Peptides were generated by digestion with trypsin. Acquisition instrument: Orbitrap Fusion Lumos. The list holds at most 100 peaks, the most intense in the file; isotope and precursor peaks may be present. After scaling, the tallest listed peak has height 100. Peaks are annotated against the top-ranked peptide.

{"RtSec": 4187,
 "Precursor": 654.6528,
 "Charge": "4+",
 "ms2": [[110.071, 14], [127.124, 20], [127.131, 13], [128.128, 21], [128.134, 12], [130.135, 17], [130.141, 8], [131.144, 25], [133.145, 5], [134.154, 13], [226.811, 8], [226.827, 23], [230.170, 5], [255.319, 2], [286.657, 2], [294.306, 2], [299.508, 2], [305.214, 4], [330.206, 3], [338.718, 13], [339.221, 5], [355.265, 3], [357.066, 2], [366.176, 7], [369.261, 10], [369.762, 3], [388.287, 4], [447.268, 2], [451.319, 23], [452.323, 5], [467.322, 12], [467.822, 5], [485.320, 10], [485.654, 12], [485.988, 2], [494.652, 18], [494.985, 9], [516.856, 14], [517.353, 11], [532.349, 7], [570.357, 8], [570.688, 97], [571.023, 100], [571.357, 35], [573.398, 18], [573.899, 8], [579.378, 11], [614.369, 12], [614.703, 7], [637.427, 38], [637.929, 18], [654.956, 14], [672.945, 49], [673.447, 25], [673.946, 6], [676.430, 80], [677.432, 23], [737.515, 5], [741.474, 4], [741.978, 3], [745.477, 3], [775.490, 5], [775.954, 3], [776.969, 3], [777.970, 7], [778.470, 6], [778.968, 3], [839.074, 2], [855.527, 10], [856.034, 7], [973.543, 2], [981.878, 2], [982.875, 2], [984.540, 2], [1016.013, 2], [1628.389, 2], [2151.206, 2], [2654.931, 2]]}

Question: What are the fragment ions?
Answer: 451.319 is y1 +K[+304.2071] | 579.378 is y2 +Q | 676.430 is y3 +P | 338.718 is y3^2+ | 737.515 is b1 +[+304.2071]-K[+304.2071] | 369.261 is b1^2+ | 467.322 is b3^2+ +PV | 516.856 is b4^2+ +V | 573.398 is b5^2+ +L | 637.427 is b6^2+ +Q | 672.945 is b7^2+ +A | 741.474 is b8^2+ +H | 494.652 is b8^3+ | 532.349 is b9^3+ +L | 855.527 is b10^2+ +D | 570.688 is b10^3+ | 614.369 is b11^3+ +M | 330.206 is y3-NH3^2+ | 366.176 is internal-HLD | 110.071 is immonium H | 305.214 is intact tag | 127.124 is reporter | 127.131 is reporter | 128.128 is reporter | 128.134 is reporter | 130.135 is reporter | 130.141 is reporter | 131.144 is reporter | 133.145 is reporter | 134.154 is reporter | 339.221 is y3^2+ isotope | 369.762 is b1^2+ isotope | 452.323 is y1 isotope | 467.822 is b3^2+ isotope | 494.985 is b8^3+ isotope | 517.353 is b4^2+ isotope | 571.023 is b10^3+ isotope | 571.357 is b10^3+ 2nd isotope | 573.899 is b5^2+ isotope | 614.703 is b11^3+ isotope | 637.929 is b6^2+ isotope | 673.447 is b7^2+ isotope | 673.946 is b7^2+ 2nd isotope | 677.432 is y3 isotope | 741.978 is b8^2+ isotope | 856.034 is b10^2+ isotope

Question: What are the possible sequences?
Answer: [+304.2071]-K[+304.2071]PVVLQAHLDMVPQK[+304.2071]
Certainty: 99%
Close rivals: none

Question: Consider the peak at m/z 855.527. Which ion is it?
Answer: At m/z 855.527 the ion is b10^2+, which denotes the first 10 residues (KPVVLQAHLD), charge 2+.

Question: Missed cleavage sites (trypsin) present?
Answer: No missed sites.

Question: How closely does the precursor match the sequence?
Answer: Calculation gives m/z 654.6526, hence an error of +0.3 ppm.

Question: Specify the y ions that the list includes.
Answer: y1, y2 and y3.